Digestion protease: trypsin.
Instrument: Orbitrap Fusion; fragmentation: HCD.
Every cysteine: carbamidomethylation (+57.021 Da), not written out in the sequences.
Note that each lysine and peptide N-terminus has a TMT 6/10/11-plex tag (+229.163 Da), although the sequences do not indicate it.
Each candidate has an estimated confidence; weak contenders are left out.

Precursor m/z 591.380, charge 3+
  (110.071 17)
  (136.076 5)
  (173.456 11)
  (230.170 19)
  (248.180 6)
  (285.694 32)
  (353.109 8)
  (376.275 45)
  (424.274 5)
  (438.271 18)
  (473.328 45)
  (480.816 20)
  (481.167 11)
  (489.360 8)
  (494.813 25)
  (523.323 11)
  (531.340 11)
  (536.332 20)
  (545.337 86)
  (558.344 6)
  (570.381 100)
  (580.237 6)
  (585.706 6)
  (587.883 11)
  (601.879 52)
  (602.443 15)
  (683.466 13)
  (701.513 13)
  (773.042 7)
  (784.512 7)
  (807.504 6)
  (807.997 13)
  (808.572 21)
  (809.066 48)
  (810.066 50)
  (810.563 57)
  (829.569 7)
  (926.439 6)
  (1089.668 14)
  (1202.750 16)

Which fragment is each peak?
376.275: y1 +K
473.328: y2 +P
570.381: y3 +P
285.694: y3++
683.466: y4 +L
784.512: y5 +T
438.271: b4++
494.813: b5++ +L
1089.668: b6 +T
545.337: b6++
1202.750: b7 +L
601.879: b7++
536.332: b6-H2O++
585.706: p-NH3+++
230.170: cleaved tag

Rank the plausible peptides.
{"KSSNLTLPPK": "99%"}

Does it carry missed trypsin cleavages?
The chain stayed uncut after K1, which makes 1.

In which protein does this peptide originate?
Tripeptidyl-peptidase 2 (TPP2, P29144), residues 935 to 944.